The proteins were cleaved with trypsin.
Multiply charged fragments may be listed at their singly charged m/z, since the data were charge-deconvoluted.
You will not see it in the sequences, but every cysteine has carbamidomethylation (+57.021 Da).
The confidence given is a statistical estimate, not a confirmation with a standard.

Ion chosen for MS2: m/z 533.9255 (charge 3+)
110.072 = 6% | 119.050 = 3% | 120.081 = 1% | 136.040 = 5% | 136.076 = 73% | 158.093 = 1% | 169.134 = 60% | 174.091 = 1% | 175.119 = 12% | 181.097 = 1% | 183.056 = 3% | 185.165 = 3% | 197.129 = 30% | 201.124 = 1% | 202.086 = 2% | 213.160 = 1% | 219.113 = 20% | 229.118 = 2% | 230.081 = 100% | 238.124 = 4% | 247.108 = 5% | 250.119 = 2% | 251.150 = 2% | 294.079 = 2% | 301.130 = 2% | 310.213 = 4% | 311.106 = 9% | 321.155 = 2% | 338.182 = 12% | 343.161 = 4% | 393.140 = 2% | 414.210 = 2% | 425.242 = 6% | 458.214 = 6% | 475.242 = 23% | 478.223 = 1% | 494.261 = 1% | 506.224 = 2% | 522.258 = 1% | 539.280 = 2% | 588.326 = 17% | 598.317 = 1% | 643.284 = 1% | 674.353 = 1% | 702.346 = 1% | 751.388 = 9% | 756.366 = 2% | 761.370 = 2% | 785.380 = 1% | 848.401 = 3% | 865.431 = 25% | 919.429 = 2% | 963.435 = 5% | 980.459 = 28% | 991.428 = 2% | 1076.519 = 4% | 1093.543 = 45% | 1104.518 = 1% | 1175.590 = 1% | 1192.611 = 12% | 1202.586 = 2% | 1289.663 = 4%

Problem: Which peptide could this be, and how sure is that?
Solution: YM(ox)PVLDNYLHYR, probability 99%

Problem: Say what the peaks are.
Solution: y1 175.12, y2 338.18, y3 475.24, y3²⁺ 238.12, y4 588.33, y5 751.39, y6 865.43, y7 980.46, y8 1093.54, y9 1192.61, y10 1289.66, b2 311.11, y1-NH3 158.09, y2-NH3 321.16, y3-NH3 458.21, y6-NH3 848.40, y7-NH3 963.44, y8-NH3 1076.52, y9-NH3 1175.59, b2-CH4SO 247.11, b7-CH4SO 785.38, int(PV-CO) 169.13, int(VL-CO) 185.17, int(PV) 197.13, int(LD-CO) 201.12, int(VL) 213.16, int(LD) 229.12, int(LH) 251.15, int(HY) 301.13, int(PVL) 310.21, int(LDN) 343.16, int(DNY) 393.14, int(YLH) 414.21, int(PVLD) 425.24, int(LDNY) 506.22, int(PVLDN) 539.28, int(PVLDNY) 702.35, immonium H 110.07, immonium Y 136.08